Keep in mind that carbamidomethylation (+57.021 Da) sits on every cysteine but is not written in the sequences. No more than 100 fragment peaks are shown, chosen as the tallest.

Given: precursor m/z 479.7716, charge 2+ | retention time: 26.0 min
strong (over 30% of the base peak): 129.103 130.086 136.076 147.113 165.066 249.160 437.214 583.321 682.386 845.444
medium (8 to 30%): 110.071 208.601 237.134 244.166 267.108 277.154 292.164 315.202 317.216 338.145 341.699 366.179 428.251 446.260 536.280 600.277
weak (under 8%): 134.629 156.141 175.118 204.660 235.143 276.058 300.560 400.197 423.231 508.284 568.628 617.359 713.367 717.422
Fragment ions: 147.113 y1, 317.216 y3, 446.260 y4, 583.321 y5, 292.164 y5^2+, 682.386 y6, 341.699 y6^2+, 845.444 y7, 423.231 y7^2+, 277.154 b2, 713.367 b6, 129.103 y1-18, 130.086 y1-17, 428.251 y4-18, 249.160 a2, 237.134 internal-VH, 267.108 internal-HE, 338.145 internal-HEA, 366.179 internal-VHE, 400.197 internal-YVH, 437.214 internal-VHEA, 110.071 H immonium, 136.076 Y immonium
Match: LYVHEAVK (secure)
Elemental formula: C45H71N11O12
Theoretical neutral mass: 957.5284 Da
Backbone bonds with an ion: 7 of 7
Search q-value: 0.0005
From protein: Plectin (PLEC, Q15149)
Protein's organism: Homo sapiens
Order taken from the database: none

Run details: The origin of the sample is Homo sapiens. The sample: run type: fraction series; material: kidney cortex biopsy, pooled; fraction: gel slice 03. Enzymatic digestion was performed using trypsin. The instrument was Q Exactive HF.